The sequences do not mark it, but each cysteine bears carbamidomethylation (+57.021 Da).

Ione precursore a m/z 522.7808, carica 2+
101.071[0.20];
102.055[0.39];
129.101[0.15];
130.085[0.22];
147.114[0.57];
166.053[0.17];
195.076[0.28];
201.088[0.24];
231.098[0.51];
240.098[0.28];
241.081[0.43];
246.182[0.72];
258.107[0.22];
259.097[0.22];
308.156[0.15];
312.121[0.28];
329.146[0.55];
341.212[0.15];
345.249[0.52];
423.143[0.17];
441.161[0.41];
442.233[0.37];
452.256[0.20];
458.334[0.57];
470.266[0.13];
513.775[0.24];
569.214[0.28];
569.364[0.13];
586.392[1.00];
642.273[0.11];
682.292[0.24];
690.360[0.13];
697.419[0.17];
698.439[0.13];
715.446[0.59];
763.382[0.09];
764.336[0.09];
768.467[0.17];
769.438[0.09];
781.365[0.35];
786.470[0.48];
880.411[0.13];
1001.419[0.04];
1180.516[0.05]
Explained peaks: 147.114 -> y1; 246.182 -> y2; 345.249 -> y3; 458.334 -> y4; 586.392 -> y5; 715.446 -> y6; 786.470 -> y7; 259.097 -> b2; 129.101 -> y1-H2O; 130.085 -> y1-NH3; 569.364 -> y5-NH3; 697.419 -> y6-H2O; 768.467 -> y7-H2O; 769.438 -> y7-NH3; 241.081 -> b2-H2O; 312.121 -> b3-H2O; 441.161 -> b4-H2O; 569.214 -> b5-H2O; 682.292 -> b6-H2O; 781.365 -> b7-H2O; 102.055 -> a1; 231.098 -> a2; 513.775 -> p-H2O++; 201.088 -> internal-EA; 240.098 -> internal-EQ-H2O; 258.107 -> internal-EQ; 329.146 -> internal-AEQ; 442.233 -> internal-AEQL; 470.266 -> internal-EQLV; 101.071 -> imm Q
Hits:
1) EEAEQLVVK: 99%
Modified residues: none; Chemical formula: C45H77N11O17; Mass error: -2.7 ppm; Matched intensity: 85%; Bond coverage: 7 of 8; Observed mass: 1043.547 Da

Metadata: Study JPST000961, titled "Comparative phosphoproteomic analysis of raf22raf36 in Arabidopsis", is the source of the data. Material from Arabidopsis thaliana was analysed. Enzyme: trypsin. The instrument used was TripleTOF 5600.